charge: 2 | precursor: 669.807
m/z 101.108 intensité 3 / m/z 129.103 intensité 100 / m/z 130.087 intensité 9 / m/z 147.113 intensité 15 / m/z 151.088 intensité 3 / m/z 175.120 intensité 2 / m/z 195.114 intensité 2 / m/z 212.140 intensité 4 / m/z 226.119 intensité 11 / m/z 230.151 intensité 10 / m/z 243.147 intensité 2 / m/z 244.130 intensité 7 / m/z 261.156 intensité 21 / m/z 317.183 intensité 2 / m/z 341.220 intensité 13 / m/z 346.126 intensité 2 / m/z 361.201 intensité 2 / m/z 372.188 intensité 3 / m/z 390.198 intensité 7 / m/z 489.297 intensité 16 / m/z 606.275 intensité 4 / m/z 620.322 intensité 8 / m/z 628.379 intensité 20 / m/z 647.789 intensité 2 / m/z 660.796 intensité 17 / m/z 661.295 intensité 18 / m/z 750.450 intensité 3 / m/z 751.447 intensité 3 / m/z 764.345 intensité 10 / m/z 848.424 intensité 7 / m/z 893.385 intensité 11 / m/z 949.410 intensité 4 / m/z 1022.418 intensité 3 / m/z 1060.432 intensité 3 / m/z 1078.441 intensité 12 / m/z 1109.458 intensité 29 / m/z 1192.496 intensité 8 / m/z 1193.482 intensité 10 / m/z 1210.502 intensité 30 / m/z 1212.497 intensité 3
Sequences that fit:
* KTSEEGTSEENK (confidence 99%)
Modified residues: none
Chemical formula: C52H87N15O26
Calculated mass: 1337.5947 Da
Explained intensity: 78%
Source protein: General transcription factor 3C polypeptide 3 (GTF3C3, Q9Y5Q9)
Position in protein: 360-371
Taxon: Homo sapiens
Neutral mass: 1337.599 Da
Order taken from the database: G6-T7, S8-E9
Fragment ions: {"147.113": "y(1)", "261.156": "y(2)", "390.198": "y(3)", "606.275": "y(5)", "764.345": "y(7)", "893.385": "y(8)", "1022.418": "y(9)", "1109.458": "y(10)", "1210.502": "y(11)", "230.151": "b(2)", "317.183": "b(3)", "949.410": "b(9)", "1078.441": "b(10)", "1192.496": "b(11)", "129.103": "y(1)-H2O", "130.087": "y(1)-NH3", "243.147": "y(2)-H2O", "244.130": "y(2)-NH3", "372.188": "y(3)-H2O", "1193.482": "y(11)-NH3", "212.140": "b(2)-H2O", "1060.432": "b(10)-H2O", "101.108": "a(1)", "660.796": "parent-H2O^2+", "661.295": "parent-NH3^2+", "346.126": "int(SEE)"}

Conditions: The sample was taken from Homo sapiens. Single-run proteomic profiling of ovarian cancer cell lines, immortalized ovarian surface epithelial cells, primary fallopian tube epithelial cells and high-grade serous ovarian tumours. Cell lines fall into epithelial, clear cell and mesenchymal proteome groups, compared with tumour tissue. Recorded for this sample: material: cell line; strain: IGROV1CP. Enzymatic digestion was performed using trypsin. The technique used to fragment the peptides was HCD.